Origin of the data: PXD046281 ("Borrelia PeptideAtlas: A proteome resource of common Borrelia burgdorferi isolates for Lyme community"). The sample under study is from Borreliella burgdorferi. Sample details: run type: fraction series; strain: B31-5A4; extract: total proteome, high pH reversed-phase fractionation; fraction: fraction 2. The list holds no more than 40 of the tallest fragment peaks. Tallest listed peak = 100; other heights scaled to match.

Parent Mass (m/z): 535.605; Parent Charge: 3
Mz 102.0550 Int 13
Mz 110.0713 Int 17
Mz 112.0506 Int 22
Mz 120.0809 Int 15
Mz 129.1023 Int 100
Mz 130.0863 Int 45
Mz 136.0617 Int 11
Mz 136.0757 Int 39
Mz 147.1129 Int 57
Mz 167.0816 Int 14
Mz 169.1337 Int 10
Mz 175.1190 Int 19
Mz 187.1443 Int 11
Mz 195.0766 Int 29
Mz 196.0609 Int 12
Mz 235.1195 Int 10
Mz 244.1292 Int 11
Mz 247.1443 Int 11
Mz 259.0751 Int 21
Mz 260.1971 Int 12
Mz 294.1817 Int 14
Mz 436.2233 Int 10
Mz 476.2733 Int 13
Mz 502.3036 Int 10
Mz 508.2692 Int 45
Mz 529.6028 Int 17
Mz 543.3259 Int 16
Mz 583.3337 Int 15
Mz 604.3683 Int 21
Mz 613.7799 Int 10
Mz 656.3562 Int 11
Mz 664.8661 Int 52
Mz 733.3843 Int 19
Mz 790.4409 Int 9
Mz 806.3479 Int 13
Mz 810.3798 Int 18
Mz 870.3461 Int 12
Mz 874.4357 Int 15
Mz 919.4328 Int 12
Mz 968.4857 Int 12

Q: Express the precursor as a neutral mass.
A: Using (m/z − 1.00728) × 3, the mass is 1603.793 Da.

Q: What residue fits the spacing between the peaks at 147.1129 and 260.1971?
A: The gap equals 113.0842 and corresponds to leucine or isoleucine (L/I), which has a residue mass of 113.0841.

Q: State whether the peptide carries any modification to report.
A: Affirmative: oxidation on M2.

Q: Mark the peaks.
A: {"y1": 147.1129, "y2": 260.1971, "y4": 476.2733, "y5": 604.3683, "y9(2+)": 583.3337, "y10(2+)": 664.8661, "y1-H2O": 129.1023, "y1-NH3": 130.0863, "y10-NH3(2+)": 656.3562, "b2-H2O": 259.0751, "b6-H2O": 870.3461, "b9-H2O(2+)": 613.7799, "a1": 102.0550, "parent-H2O(3+)": 529.6028, "int. KD": 244.1292, "immonium Y": 136.0757}

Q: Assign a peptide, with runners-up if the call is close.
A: EM(ox)YYREIKDTLK
Certainty: almost certain, 99%

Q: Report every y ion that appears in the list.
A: y1, y2, y4, y5, y9 and y10.

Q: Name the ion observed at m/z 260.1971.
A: The peak at m/z 260.1971 comes from y2, that is, the last 2 residues (LK), charge 1+.